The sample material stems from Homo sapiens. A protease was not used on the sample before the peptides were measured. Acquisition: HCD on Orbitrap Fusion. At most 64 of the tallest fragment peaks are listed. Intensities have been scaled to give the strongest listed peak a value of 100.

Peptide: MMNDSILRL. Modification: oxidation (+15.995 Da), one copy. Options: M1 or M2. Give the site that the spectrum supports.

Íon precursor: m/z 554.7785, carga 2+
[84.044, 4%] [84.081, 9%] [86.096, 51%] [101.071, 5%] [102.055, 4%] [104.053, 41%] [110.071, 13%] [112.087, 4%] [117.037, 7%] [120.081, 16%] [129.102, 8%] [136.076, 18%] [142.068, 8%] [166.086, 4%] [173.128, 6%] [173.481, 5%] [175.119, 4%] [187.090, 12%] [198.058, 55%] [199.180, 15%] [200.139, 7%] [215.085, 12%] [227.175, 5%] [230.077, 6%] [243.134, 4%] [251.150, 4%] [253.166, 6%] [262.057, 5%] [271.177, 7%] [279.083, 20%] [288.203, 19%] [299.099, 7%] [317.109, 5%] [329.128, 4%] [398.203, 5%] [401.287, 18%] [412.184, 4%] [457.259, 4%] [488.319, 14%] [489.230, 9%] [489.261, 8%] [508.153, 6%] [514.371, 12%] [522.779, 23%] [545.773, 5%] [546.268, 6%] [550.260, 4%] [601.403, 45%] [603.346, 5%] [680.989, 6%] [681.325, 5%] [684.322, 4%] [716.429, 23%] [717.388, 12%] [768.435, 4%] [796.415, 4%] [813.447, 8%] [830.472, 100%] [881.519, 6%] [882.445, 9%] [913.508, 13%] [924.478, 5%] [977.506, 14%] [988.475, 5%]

For y(8)++ at 489.261 and y(8)+ at 977.506, M2 gives a match and placement on M1 gives none. The site is M2: MM(ox)NDSILRL.

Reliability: high
Peak annotations: [(288.203, "y(2)+ +RL"), (401.287, "y(3)+ +L"), (514.371, "y(4)+ +I"), (601.403, "y(5)+ +S"), (716.429, "y(6)+ +D"), (830.472, "y(7)+ +N"), (977.506, "y(8)+ +M(ox)"), (489.261, "y(8)++"), (279.083, "b(2)+ +MM(ox)"), (508.153, "b(4)+ +ND"), (489.230, "b(8)++"), (271.177, "y(2)-NH3+"), (813.447, "y(7)-NH3+"), (913.508, "y(8)-CH4SO+"), (457.259, "y(8)-CH4SO++"), (215.085, "b(2)-CH4SO+"), (329.128, "b(3)-CH4SO+"), (522.779, "precursor-CH4SO++"), (545.773, "precursor-H2O++"), (546.268, "precursor-NH3++"), (199.180, "int(IL-CO)"), (227.175, "int(IL)"), (230.077, "int(ND)"), (299.099, "int(NDS-H2O)"), (317.109, "int(NDS)"), (86.096, "imm(L/I)"), (104.053, "imm(M)"), (112.087, "imm(R-NH3)")]